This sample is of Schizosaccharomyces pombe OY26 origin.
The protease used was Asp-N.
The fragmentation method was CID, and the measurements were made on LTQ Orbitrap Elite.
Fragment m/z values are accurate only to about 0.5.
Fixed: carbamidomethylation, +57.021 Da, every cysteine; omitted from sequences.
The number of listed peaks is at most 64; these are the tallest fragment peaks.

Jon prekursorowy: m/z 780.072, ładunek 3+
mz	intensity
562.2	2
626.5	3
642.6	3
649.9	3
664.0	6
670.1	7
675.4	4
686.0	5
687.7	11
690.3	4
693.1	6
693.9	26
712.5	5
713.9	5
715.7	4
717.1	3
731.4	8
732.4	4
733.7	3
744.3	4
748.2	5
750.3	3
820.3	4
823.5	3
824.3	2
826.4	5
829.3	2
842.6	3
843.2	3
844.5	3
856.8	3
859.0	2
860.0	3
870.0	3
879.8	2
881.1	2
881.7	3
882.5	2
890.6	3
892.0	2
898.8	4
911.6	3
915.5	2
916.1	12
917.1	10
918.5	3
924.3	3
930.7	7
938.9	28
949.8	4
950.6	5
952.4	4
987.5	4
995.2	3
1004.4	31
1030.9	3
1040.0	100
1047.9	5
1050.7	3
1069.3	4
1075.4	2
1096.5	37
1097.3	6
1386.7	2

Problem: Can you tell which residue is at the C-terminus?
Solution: Residue: glutamate (E).

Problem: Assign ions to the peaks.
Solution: {"y7+": 820.3, "y14++": 823.5, "b9+": 1075.4, "b16++": 938.9, "b17++ +M": 1004.4, "b18++ +A": 1040.0, "b19++ +I": 1096.5, "b19+++": 731.4, "b5-H2O+": 562.2, "b18-H2O+++ or b18-NH3+++": 687.7}

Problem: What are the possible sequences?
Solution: DSYITLPERKTDVPFLMAIE [99%]

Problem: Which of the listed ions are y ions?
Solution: y7 and y14.

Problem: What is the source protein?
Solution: Elongation factor Tu, mitochondrial (tuf1, Q9Y700), residues 239 to 258.